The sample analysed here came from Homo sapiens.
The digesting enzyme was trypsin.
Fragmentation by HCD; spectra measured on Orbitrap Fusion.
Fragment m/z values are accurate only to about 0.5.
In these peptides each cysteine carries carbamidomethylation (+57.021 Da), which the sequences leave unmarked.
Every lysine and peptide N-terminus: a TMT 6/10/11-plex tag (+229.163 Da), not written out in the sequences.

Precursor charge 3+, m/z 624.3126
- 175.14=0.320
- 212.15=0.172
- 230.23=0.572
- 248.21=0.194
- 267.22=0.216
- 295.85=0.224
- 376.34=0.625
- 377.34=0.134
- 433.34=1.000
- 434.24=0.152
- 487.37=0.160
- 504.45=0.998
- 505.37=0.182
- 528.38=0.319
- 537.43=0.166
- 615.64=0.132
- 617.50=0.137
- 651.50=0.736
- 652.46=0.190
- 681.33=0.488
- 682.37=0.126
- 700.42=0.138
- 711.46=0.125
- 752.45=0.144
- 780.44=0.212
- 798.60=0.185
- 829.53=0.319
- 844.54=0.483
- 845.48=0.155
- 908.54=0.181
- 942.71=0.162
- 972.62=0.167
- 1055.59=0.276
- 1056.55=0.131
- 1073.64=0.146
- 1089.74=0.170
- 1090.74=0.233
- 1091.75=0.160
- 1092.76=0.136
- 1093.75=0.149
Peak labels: 376.34 [y1], 433.34 [y2], 504.45 [y3], 651.50 [y4], 798.60 [y5], 681.33 [b4], 844.54 [b5], 972.62 [b6], 1073.64 [b7], 537.43 [b7^2], 615.64 [y9-H2O^2], 528.38 [b7-H2O^2], 377.34 [y1 isotope], 434.24 [y2 isotope], 505.37 [y3 isotope], 652.46 [y4 isotope], 682.37 [b4 isotope], 845.48 [b5 isotope]
Match: SM[Oxidation]CGYQTFFAGK
P(correct): 0.99
PTMs: oxidation on M2
Calculated mass: 1869.9159 Da
Matched intensity: 58%
Bonds covered: 8 of 11
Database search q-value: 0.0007
Protein match: N-acetylglucosamine-6-sulfatase (GNS, P15586)
Protein positions: 138-149
Precursor neutral mass: 1869.916 Da
Residues whose order the peaks leave open: S1-G4